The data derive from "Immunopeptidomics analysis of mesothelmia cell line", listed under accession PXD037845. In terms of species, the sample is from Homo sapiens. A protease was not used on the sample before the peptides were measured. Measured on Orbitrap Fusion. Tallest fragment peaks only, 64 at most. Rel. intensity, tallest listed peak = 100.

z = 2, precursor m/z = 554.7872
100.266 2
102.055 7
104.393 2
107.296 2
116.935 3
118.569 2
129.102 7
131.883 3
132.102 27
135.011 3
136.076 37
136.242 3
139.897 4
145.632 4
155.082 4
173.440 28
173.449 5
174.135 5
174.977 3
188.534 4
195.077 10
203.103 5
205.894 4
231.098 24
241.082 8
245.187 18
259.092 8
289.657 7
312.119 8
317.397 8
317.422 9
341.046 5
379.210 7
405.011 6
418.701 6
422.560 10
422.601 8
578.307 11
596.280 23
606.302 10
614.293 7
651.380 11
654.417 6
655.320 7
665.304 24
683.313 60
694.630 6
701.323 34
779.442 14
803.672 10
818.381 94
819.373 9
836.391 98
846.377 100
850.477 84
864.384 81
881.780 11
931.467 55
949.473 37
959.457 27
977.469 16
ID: EEAQRSYIL
Estimated confidence: 99%
Elemental formula: C48H77N13O17; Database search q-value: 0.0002
Peak assignments: a1 102.055 | y1 132.102 | Y immonium 136.076 | a2 231.098 | b2-H2O 241.082 | y2 245.187 | b2 259.092 | b3-H2O 312.119 | b5-H2O 596.280 | b5 614.293 | y5 651.380 | b6-H2O 683.313 | b6 701.323 | y6 779.442 | a7 836.391 | b7-H2O 846.377 | y7 850.477 | b7 864.384 | a8 949.473 | b8-H2O 959.457 | b8 977.469